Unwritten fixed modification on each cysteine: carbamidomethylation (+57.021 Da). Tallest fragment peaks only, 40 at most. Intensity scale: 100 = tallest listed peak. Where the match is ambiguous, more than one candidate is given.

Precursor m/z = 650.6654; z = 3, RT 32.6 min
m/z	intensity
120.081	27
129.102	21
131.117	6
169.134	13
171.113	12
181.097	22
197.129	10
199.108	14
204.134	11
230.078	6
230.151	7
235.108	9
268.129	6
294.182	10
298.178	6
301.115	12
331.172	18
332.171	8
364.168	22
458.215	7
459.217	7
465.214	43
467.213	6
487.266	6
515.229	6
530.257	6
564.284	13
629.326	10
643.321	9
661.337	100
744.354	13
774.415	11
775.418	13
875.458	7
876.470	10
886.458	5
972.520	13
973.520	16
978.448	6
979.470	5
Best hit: TKNDAVDFSPTLPVTCGK
Certainty: 0.99
Backbone bonds with an ion: 13 of 17 | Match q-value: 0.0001 | Neutral mass: 1948.974 Da
Peak labels: 204.134 y2 | 364.168 y3 | 465.214 y4 | 564.284 y5 | 661.337 y6 | 331.172 y6 2+ | 774.415 y7 | 875.458 y8 | 972.520 y9 | 230.151 b2 | 459.217 b4 | 530.257 b5 | 629.326 b6 | 744.354 b7 | 978.448 b9 | 129.102 y1-H2O | 643.321 y6-H2O | 169.134 PV-CO internal | 171.113 AV internal | 181.097 PT-H2O internal | 197.129 PV internal | 199.108 PT internal | 230.078 ND internal | 235.108 FS internal | 298.178 PVT internal | 301.115 NDA internal | 515.229 PVTCG internal | 120.081 Imm-F | 973.520 y9 M+1

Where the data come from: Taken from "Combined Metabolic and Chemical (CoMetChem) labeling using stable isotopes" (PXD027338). The sample was obtained from Mus musculus. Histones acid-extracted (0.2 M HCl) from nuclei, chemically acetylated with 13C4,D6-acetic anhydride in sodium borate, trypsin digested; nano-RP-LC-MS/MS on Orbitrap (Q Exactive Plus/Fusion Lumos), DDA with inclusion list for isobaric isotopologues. Recorded for this sample: strain: RAW 264.7; material: histones from macrophage cell nuclei; extract: acid extraction, chemical acetylation with 13C4,D6-acetic anhydride, tryptic digest; method: nano-LC-MS/MS, Orbitrap, DDA with inclusion list. Protein digestion was performed with trypsin. Fragmentation type: HCD.